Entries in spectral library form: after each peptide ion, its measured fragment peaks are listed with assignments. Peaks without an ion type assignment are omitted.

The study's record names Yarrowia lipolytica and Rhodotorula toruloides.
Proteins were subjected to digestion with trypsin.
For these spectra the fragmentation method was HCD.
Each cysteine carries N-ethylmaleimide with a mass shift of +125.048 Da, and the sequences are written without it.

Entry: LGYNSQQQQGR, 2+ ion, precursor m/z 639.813
136.075 999 imm. Y
143.117 47 a2
171.112 100 b2
175.118 93 y1
202.082 50 internal NS
232.140 452 y2
250.119 44 internal YN-CO
278.113 203 internal YN
334.176 142 b3
335.136 66 internal GYN
343.173 47 y3-NH3
360.199 364 y3
372.692 48 y6(2+)
422.170 43 internal GYNS
448.219 160 b4
464.216 54 y8-H2O(2+)
464.715 81 y8-NH3(2+)
471.231 97 y4-NH3
473.226 102 y8(2+)
488.258 451 y4
518.225 41 b5-NH3
535.253 61 b5
545.754 63 y9-H2O(2+)
546.247 195 y9-NH3(2+)
554.761 201 y9(2+)
574.265 69 y10-H2O(2+)
574.760 129 y10-NH3(2+)
583.268 100 y10(2+)
599.291 128 y5-NH3
616.316 678 y5
630.807 157 precursor-H2O(2+)
631.301 477 precursor-NH3(2+)
646.286 58 b6-NH3
663.309 41 b6
727.347 112 y6-NH3
744.374 486 y6
774.345 64 b7-NH3
791.360 45 b7
813.393 52 y7-H2O
814.386 89 y7-NH3
831.406 960 y7
928.422 226 y8-NH3
945.448 855 y8
1108.511 97 y9
1148.508 84 y10-NH3
1165.532 278 y10
Match confidence: 99%

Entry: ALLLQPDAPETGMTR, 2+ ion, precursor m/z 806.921
157.133 73 a2
185.127 153 b2
199.180 43 internal LL-CO
227.174 72 internal LL
242.149 71 internal LQ
298.212 349 b3
340.258 32 internal LLL
355.233 53 internal LLQ
383.299 45 a4
411.295 83 b4
537.747 54 y10(2+)
592.772 81 y11-H2O(2+)
791.370 109 y7
862.406 273 y8
977.425 58 y9
1074.484 999 y10
1202.538 121 y11
Match confidence: 99%

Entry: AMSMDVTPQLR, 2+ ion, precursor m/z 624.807
175.089 517 a2
175.117 100 y1
191.084 172 internal MS-CO
203.084 249 b2
219.079 108 internal MS
226.117 40 internal PQ
272.105 140 b3-H2O
290.116 272 b3
334.105 195 internal SMD
480.254 33 y8(2+)
496.287 35 y4-NH3
513.313 672 y4
518.169 45 b5-H2O
536.179 50 b5
614.361 720 y5
713.430 517 y6
828.455 905 y7
959.497 324 y8
1046.529 999 y9
Match confidence: 99%

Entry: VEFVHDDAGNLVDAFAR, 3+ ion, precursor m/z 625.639
110.071 23 imm. H
120.080 49 imm. F
175.118 55 y1
200.139 23 internal NL-CO
201.123 89 a2
215.103 24 internal VD
228.134 19 internal NL
229.118 115 b2
246.156 30 y2
376.191 27 b3
393.224 86 y3
464.261 297 y4
485.718 27 b9(2+)
534.231 32 b10-NH3(2+)
542.738 114 b10(2+)
543.240 121 b10(2+) iso1
561.275 20 y5-H2O
579.289 999 y5
590.773 19 b11-NH3(2+)
599.285 49 b11(2+)
599.782 67 b11(2+) iso1
612.314 18 b5
678.358 530 y6
700.828 19 y13(2+)
727.339 18 b6
791.441 75 y7
815.382 30 b15(2+)
823.903 27 y15(2+)
842.368 33 b7
913.402 47 b8
962.505 17 y9
970.429 125 b9
1056.476 31 a10
1084.470 443 b10
1197.556 142 b11
1198.556 162 b11 iso1
Match confidence: 99%

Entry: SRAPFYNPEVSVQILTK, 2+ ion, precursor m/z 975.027
129.102 195 y1-H2O
147.112 311 y1
187.107 84 internal VS
230.149 141 y2-H2O
244.139 124 b2
248.159 999 y2
361.244 636 y3
474.325 214 y4
531.751 259 b9(2+)
581.287 336 b10(2+)
602.386 203 y5
615.797 575 b11-H2O(2+)
624.804 329 b11(2+)
665.334 358 b12-H2O(2+)
738.366 844 b13(2+)
788.489 384 y7
794.908 911 b14(2+)
836.403 758 b7
887.550 179 y8
901.974 276 b16(2+)
966.017 809 precursor-H2O(2+)
1062.501 503 b9
1113.651 419 y10
1161.565 779 b10
1230.584 103 b11-H2O
1248.601 245 b11
1347.667 823 b12
1475.725 692 b13
1560.820 280 a14
1588.815 597 b14
1634.867 131 y14
1673.903 156 a15
1701.891 673 b15
Match confidence: 99%

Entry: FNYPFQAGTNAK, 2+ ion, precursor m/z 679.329
120.080 237 imm. F
129.102 29 y1-H2O
136.075 92 imm. Y
147.112 23 y1
201.123 20 y2-NH3
217.134 28 internal PF-CO
234.123 44 a2
245.092 81 b2-NH3
245.126 19 internal PF
262.118 636 b2
276.135 41 internal FQ
373.187 19 internal PFQ
425.182 100 b3
467.243 205 y9(2+)
490.262 80 y5
505.209 17 b4-NH3
548.775 299 y10(2+)
561.299 121 y6
670.816 23 precursor-NH3(2+)
672.325 41 y7-NH3
689.356 86 y7
836.423 136 y8
915.464 32 y9-H2O
916.457 50 y9-NH3
933.477 999 y9
1079.505 19 y10-NH3
1096.537 226 y10
1210.588 24 y11
Match confidence: 99%